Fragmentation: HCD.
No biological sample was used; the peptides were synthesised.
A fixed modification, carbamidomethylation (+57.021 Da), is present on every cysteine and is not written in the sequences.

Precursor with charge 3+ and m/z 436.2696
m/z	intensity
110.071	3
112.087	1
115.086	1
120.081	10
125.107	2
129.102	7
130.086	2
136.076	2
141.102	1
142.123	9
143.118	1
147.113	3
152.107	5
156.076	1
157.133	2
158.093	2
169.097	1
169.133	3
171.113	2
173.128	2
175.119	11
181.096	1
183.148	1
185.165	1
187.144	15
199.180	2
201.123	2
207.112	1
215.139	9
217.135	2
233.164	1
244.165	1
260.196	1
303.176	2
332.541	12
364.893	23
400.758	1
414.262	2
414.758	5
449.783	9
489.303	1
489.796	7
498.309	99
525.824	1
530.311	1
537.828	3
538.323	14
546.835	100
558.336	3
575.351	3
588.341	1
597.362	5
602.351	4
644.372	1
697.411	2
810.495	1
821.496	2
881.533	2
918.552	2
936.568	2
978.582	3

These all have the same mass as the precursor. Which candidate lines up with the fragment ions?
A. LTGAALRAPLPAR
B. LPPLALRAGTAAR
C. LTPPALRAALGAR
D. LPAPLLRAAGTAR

Select C (LTPPALRAALGAR). Matched b and y ions by option: 4 for A, 2 for B, 9 for C and 2 for D.

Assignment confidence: firm, 99%
Peaks accounted for:
546.835,y11^2
498.309,y10^2
364.893,y11^3
187.144,a2
538.323,y11-17^2
332.541,y10^3
175.119,y1
449.783,y9^2
215.139,b2
489.796,y10-17^2
597.362,y12^2
558.336,y6
575.351,b6-18
978.582,y10-17
158.093,y1-17
414.262,y8^2
881.533,y9-17
171.113,internal LG
303.176,y3
697.411,y7-17
141.102,internal PA-28
169.097,internal PA
143.118,internal LG-28
112.087,immonium R-17
810.495,y8-17